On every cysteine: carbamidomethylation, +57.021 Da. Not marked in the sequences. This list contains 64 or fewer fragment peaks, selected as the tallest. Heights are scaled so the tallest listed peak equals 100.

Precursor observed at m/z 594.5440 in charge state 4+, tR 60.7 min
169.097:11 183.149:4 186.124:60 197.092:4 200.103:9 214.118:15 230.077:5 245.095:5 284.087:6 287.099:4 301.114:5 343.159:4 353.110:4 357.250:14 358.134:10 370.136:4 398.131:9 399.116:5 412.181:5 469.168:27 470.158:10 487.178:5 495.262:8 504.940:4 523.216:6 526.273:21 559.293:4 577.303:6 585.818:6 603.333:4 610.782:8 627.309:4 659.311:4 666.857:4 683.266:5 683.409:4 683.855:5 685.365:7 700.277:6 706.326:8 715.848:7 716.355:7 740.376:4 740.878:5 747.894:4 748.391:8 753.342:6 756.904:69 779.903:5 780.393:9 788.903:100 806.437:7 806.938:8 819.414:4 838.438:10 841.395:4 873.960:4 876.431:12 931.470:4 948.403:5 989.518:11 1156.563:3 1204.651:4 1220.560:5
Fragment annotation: 788.903 is y13++, 756.904 is y13-CH4SO++, 186.124 is a2+, 526.273 is y13+++, 214.118 is b2+, 357.250 is y3+, 358.134 is internal GDNA, 838.438 is y14++, 780.393 is y13-NH3++, 806.938 is y14-CH4SO++ iso1, 806.437 is y14-CH4SO++, 683.266 is b7-NH3+, 301.114 is internal DNA, 779.903 is y13-H2O++, 230.077 is internal DN, 245.095 is internal PM(ox), 740.878 is y12++ iso1, 1204.651 is y10+, 666.857 is y11++, 197.092 is b2-NH3+, 740.376 is y12++, 287.099 is internal GDN, 873.960 is y15++, 559.293 is y14+++, 683.409 is y6+, 343.159 is b3+
Match: NVEGDNAVPM(ox)QHNNRPTQPLK (near certain, 99%)
Chemical formula: C98H159N33O34S; Calculated monoisotopic mass: 2374.1448 Da; Error: +0.9 ppm; From protein: Carbonic anhydrase 1 (CA1, P00915); Observed mass: 2374.147 Da

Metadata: The material is from Homo sapiens. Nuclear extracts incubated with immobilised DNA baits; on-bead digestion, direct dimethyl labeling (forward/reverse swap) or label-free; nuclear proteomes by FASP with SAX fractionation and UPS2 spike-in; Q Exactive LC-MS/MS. Sample conditions: material: peripheral blood mononuclear cell nuclear extract; treatment: none (nuclear proteome); extract: nuclear extract, FASP digest; method: label-free, UPS2 spike-in. Fragmentation method: HCD.